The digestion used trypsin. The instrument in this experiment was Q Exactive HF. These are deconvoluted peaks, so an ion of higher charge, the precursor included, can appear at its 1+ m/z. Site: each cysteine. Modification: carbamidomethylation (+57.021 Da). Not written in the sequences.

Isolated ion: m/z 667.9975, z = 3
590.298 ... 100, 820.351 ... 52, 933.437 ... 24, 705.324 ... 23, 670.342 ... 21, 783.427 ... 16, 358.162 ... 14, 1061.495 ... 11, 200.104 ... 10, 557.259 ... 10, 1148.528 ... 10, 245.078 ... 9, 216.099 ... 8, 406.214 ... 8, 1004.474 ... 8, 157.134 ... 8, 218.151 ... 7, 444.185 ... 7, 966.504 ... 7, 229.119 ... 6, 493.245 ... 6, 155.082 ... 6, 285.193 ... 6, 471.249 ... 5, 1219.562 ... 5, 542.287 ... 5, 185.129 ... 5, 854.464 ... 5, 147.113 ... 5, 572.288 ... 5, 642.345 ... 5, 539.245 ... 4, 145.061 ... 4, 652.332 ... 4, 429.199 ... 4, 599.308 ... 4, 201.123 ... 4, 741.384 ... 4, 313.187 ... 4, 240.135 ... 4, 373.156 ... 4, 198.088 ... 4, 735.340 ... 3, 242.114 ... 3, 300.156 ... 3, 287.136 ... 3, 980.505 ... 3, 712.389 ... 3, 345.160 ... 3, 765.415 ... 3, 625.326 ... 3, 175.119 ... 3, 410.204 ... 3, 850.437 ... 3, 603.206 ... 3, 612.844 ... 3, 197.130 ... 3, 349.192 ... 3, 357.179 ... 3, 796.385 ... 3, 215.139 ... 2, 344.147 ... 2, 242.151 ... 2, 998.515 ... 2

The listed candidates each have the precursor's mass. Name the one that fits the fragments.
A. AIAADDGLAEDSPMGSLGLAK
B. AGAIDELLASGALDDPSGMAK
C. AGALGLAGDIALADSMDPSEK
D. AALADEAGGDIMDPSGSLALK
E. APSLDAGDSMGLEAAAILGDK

Answer: B, AGAIDELLASGALDDPSGMAK.

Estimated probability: 99%
Peak labels: 590.298 y6 | 820.351 y8 | 933.437 y9 | 705.324 y7 | 670.342 b7 | 783.427 b8 | 358.162 internal IDE | 1061.495 y11 | 200.104 b3 | 557.259 b6 | 1148.528 y12 | 245.078 internal DE | 216.099 internal ASG | 406.214 y4 | 1004.474 y10 | 157.134 internal AI-CO | 218.151 y2 | 229.119 internal ID | 493.245 y5 | 285.193 a4 | 471.249 internal IDEL | 1219.562 y13 | 185.129 internal AI | 854.464 b9 | 147.113 y1 | 572.288 y6-H2O | 642.345 a7 | 539.245 b6-H2O | 145.061 internal SG | 652.332 b7-H2O | 429.199 internal AIDE | 201.123 y2-NH3 | 313.187 b4 | 373.156 internal PSGM | 198.088 internal ASG-H2O | 242.114 internal PSG | 300.156 internal AID | 287.136 y6-NH3++ | 980.505 b11-H2O | 765.415 b8-H2O | 410.204 b5-H2O | 349.192 y3 | 357.179 internal GAID | 344.147 internal LDD | 242.151 internal GAI | 998.515 b11